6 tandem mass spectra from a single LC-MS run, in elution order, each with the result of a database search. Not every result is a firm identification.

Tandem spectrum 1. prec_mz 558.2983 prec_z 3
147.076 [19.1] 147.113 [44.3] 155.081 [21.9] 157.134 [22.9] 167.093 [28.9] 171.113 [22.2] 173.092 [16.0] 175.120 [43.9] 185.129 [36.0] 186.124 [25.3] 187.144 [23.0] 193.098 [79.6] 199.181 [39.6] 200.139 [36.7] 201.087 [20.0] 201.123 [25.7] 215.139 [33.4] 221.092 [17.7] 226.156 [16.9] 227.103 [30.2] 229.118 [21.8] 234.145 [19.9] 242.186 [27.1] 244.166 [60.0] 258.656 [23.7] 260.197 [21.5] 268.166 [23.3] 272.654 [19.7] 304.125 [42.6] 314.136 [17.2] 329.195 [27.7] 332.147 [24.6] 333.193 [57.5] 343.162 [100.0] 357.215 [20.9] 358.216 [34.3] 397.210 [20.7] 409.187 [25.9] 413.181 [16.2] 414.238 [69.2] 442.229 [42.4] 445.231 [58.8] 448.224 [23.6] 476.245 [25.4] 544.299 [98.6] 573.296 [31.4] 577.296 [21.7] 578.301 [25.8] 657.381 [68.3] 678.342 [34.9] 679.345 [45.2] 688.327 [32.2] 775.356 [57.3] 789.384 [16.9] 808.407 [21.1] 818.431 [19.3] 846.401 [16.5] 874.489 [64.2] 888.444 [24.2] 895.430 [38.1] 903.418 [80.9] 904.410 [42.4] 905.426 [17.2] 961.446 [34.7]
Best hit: HGHLVLLGASN[Deamidated]GNSAPK, probable
Taxon: Bos taurus | Order not shown by the fragments: H1-H3, G12-A15
Labelled peaks:
ion	m/z
y1	147.113
a2	167.093
y2-18	226.156
y2	244.166
b5(2+)	272.654
b3-18	314.136
b6(2+)	329.195
b3	332.147
b4	445.231
b5	544.299
y6	573.296
b6	657.381
y7	688.327
y8	775.356
y9	846.401
y10	903.418

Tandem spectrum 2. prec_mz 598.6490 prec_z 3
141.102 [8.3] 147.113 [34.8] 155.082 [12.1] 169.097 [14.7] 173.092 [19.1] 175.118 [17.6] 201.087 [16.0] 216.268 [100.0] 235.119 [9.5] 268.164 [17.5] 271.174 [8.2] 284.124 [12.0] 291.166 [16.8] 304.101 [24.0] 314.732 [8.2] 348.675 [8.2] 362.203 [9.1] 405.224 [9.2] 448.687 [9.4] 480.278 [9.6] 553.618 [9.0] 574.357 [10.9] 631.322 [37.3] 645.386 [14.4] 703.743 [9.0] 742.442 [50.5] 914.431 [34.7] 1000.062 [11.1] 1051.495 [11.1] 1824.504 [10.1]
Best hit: RTFPEPGEHPAVLASGK at M+1, secure
Taxon: Bos taurus | Order not shown by the fragments: R1-F3, P4-E5, P6-E8, V12-L13, S15-G16
Labelled peaks:
ion	m/z
internal-PA-28	141.102
y1	147.113
internal-PG	155.082
internal-PA	169.097
y4-17(2+)	173.092
internal-HP	235.119
internal-PAV	268.164
internal-EPG	284.124
y3	291.166
y4	362.203
b3	405.224
y6	574.357
b5	631.322
y7	645.386
y8	742.442
b8	914.431
b9	1051.495

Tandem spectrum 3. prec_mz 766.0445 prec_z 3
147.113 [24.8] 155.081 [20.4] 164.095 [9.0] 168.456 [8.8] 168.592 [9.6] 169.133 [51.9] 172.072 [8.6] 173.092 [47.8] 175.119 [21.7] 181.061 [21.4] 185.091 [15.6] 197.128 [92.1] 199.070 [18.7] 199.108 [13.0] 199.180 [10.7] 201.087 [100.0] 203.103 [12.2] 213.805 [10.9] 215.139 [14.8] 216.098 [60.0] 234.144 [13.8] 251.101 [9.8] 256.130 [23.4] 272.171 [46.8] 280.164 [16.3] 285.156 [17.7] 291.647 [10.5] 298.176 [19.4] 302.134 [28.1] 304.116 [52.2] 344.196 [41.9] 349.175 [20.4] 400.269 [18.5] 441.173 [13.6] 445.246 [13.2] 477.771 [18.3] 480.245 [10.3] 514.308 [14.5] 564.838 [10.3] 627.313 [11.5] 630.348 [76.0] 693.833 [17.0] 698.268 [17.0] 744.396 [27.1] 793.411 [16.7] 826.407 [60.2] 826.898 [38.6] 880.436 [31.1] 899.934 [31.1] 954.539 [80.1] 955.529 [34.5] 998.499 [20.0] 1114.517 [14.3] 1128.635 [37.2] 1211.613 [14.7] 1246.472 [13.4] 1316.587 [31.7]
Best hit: AETPVFPGNGDEQPLTENPRK, probable
Order not shown by the fragments: A1-E2, P4-V5, P7-Q13, P14-L15, T16-E17, P19-R20
Labelled peaks:
ion	m/z
y1	147.113
a2	173.092
b2	201.087
internal-TPV-18	280.164
internal-TPV	298.176
b3	302.134
internal-PVF	344.196
y3	400.269
internal-PGNGD	441.173
internal-TPVF	445.246
y8(2+)	477.771
b5-18	480.245
y4	514.308
b6-18	627.313
y6	744.396
y15(2+)	826.407
y16(2+)	899.934
y8	954.539

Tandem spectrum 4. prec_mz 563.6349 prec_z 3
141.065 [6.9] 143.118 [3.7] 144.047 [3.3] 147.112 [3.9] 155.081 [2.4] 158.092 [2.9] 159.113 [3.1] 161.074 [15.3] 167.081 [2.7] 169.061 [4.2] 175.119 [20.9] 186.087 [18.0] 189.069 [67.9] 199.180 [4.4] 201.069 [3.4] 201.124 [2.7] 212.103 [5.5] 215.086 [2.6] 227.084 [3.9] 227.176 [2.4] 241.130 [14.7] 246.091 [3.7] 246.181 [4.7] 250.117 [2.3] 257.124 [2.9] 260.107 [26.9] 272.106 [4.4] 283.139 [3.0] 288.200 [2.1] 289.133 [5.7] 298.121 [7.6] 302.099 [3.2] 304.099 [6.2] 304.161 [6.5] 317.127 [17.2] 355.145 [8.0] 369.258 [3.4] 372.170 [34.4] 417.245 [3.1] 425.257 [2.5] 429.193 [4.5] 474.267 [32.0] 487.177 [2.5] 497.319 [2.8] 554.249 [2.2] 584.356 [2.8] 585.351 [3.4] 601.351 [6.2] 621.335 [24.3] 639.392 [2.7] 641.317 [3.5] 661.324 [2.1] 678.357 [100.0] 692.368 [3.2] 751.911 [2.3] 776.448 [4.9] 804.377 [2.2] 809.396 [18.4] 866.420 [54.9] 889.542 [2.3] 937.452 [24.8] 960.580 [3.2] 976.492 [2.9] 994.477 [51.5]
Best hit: ANADDLQALHTLHLR at M+1, probable
Taxon: Bos taurus | Order not shown by the fragments: A1-N2, L6-Q7, T11-L12
Labelled peaks:
ion	m/z
a2	158.092
b2-17	169.061
y1	175.119
b2	186.087
b3	257.124
y2	288.200
y3	425.257
b5	487.177
y10(2+)	601.351
y5	639.392
y13(2+)	751.911
y6	776.448
y7	889.542
y8	960.580

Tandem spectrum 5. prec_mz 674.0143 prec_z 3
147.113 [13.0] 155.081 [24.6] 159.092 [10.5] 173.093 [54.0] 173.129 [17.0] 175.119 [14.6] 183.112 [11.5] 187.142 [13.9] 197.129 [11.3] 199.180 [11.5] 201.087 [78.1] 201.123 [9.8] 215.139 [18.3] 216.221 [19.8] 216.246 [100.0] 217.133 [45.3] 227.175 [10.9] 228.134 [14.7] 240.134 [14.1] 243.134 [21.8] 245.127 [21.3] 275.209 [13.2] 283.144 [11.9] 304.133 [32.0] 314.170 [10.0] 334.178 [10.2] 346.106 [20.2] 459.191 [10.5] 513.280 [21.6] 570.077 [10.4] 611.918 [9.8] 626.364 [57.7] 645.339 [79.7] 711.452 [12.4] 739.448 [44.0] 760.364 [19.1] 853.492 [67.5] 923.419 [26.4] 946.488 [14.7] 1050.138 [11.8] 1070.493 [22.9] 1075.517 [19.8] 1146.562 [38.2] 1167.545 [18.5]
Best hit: [Carbamidomethyl]-RLGELLNPFYDPSQWK, uncertain; alternatively RLGE[Carbamidomethyl]LLNPFYDPSQWK, outside chance
Labelled peaks under the best match:
ion	m/z
y1	147.113
immonium W	159.092
y5-18(2+)	314.170
b4	513.280
b5	626.364
y5	645.339
a6	711.452
b6	739.448
y6	760.364
b7	853.492
y7	923.419
y8	1070.493
y9	1167.545

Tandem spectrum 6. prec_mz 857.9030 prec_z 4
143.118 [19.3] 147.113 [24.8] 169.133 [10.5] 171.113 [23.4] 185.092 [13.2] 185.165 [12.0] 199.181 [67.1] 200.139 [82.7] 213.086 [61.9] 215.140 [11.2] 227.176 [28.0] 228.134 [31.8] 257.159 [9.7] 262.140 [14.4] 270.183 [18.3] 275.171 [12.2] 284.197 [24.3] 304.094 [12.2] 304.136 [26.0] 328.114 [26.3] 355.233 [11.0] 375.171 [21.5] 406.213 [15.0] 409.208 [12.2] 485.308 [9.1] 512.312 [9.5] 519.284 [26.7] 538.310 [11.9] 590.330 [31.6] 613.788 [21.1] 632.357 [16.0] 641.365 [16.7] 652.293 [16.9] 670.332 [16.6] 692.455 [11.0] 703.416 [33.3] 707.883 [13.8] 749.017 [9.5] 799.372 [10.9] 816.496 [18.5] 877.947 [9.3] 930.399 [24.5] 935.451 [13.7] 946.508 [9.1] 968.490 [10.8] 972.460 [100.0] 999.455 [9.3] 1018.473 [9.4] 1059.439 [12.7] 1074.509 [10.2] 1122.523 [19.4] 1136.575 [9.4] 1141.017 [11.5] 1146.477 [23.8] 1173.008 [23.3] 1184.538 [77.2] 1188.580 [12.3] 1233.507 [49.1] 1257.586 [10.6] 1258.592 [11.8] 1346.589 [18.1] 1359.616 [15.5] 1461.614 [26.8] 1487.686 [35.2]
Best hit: IRLEETDDPDPDDYGGRESGC[Carbamidomethyl]SFLLALMQK at M+1, probable
Taxon: Bos taurus | Order not shown by the fragments: I1-E4, T6-D8, P9-D10, P11-F23, A26-L27
Labelled peaks:
ion	m/z
y1	147.113
y2-18	257.159
y2	275.171
internal-DDP	328.114
y3	406.213
b4	512.312
y5	590.330
b5	641.365
y6	703.416
y7	816.496
b8	972.460
y20(2+)	1122.523
b10	1184.538

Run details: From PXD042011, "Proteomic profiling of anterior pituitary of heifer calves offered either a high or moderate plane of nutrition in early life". The sample analysed here came from Bos taurus. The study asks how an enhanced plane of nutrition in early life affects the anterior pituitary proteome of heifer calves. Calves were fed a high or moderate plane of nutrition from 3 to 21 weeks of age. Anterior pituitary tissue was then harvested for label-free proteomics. Proteins were subjected to digestion with trypsin. Precursors were fragmented using HCD; instrument: Q Exactive HF.